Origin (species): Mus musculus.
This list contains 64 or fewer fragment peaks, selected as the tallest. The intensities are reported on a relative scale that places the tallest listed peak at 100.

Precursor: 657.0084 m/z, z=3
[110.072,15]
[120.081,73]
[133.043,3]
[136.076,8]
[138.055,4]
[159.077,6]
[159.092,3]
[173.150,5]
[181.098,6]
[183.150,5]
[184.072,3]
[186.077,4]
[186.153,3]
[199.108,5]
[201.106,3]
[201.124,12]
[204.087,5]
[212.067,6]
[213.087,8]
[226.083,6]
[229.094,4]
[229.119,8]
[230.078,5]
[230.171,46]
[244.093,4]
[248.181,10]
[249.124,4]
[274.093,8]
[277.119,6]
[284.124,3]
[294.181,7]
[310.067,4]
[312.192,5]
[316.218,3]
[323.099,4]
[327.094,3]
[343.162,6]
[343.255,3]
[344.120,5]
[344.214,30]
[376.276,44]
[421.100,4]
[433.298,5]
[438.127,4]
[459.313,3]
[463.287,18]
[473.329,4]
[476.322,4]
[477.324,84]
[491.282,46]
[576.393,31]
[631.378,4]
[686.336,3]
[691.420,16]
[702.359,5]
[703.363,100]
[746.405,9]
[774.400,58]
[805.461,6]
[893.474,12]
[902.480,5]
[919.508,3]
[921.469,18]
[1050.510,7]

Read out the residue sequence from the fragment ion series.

With m/z 657.0084 and charge 3+, the precursor has a neutral mass of 1968.003 Da.

y ions in order from the C-terminus, measured from water plus a proton (19.018):
y1 376.276: +357.258 = K(+229.16)
y2 477.324: +101.048 = T
y3 576.393: +99.069 = V
y4 691.420: +115.027 = possibly D
y5 805.461: +114.041 = N
y6 919.508: +114.047 = N
From the last y ion to the intact peptide (MH+): 1049.50 = an unread stretch

b series, read from the N-terminus, starting from a proton (1.007):
b1 344.214: +343.207 = N with the terminal +229.16
b2 491.282: +147.068 = F
b4 703.363: +212.081 = perhaps D + P (order unknown)
b5 774.400: +71.037 = A
b6 921.469: +147.069 = F
b7 1050.510: +129.041 = E

The steps fix [TMT6plex]-NF(212.081 Da)AFENN(115.027 Da)VTK[TMT6plex], where a mass stands for residues that they leave open.

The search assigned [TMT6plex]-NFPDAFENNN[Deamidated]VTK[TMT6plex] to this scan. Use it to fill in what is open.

212.081: PD, 212.080 by calculation
115.027: N[Deamidated], 115.027 by calculation
Peptide mass: 1967.999 Da (calculated).

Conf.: 98%
Fragment matches: 120.08 F immonium, 201.12 int. VT, 213.09 int. PD, 226.08 int. EN-H2O, 229.09 int. NN, 230.08 int. NN[Deamidated], 230.17 tag ion, 244.09 int. EN, 249.12 int. FE-CO, 277.12 int. FE, 284.12 int. PDA, 316.22 a1, 344.12 int. NNN[Deamidated], 344.21 b1, 376.28 y1, 459.31 y2-H2O, 463.29 a2, 477.32 y2, 491.28 b2, 576.39 y3, 686.34 b4-NH3, 691.42 y4, 703.36 b4, 746.41 a5, 774.40 b5, 805.46 y5, 893.47 a6, 902.48 y6-NH3, 919.51 y6, 921.47 b6, 1050.51 b7